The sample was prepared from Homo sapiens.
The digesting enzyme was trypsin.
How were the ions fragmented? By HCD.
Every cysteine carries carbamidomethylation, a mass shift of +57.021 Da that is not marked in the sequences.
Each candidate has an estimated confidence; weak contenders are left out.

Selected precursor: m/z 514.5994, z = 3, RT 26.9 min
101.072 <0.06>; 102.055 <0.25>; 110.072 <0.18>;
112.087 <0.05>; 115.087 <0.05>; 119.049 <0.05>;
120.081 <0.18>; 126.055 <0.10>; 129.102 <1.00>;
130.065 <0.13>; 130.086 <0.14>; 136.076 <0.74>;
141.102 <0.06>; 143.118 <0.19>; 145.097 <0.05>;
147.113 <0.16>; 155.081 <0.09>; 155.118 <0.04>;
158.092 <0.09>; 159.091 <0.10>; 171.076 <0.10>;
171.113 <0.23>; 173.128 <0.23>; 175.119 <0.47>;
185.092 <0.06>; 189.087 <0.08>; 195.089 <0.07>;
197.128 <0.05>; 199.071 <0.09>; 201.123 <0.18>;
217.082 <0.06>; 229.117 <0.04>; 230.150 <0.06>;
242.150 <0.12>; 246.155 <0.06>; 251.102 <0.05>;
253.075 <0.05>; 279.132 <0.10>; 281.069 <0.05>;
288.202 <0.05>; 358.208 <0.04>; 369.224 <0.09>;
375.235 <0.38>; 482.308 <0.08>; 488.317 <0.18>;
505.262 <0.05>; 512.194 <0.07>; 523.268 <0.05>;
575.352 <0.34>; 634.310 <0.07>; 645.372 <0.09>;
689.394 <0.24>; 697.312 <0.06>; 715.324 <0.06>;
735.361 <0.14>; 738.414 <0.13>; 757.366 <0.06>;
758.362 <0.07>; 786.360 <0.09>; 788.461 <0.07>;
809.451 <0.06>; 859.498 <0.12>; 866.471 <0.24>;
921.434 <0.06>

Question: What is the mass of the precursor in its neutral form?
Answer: Neutral mass: 1540.776 Da; formula: (m/z − 1.00728) × 3.

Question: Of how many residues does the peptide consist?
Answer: It has 14 residues.

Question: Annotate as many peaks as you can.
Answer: y1 +R 175.119; y2 +I 288.202; y3 +S 375.235; y4 +L 488.317; y5 +S 575.352; y6 +Y 738.414; y7 +A 809.451; y8 +G 866.471; b2 +ES 217.082; y1-NH3 158.092; y3-NH3 358.208; b2-H2O 199.071; b7-H2O 715.324; b8-H2O 786.360; a1 102.055; a2 189.087; R-NH3 immonium 112.087; Y immonium 136.076

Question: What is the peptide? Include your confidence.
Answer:
  ESETTKGAYSLSIR, secure, 99%

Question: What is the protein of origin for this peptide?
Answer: Tyrosine-protein kinase Yes (YES1, P07947), residues 186 to 199; number of other genes with the same peptide: 2.

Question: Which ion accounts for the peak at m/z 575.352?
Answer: That's y5 at m/z 575.352, in other words the last 5 residues (SLSIR), charge 1+.

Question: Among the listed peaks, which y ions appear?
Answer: y1, y2, y3, y4, y5, y6, y7 and y8.

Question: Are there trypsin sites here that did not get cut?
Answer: The number of missed sites is 1: after K6.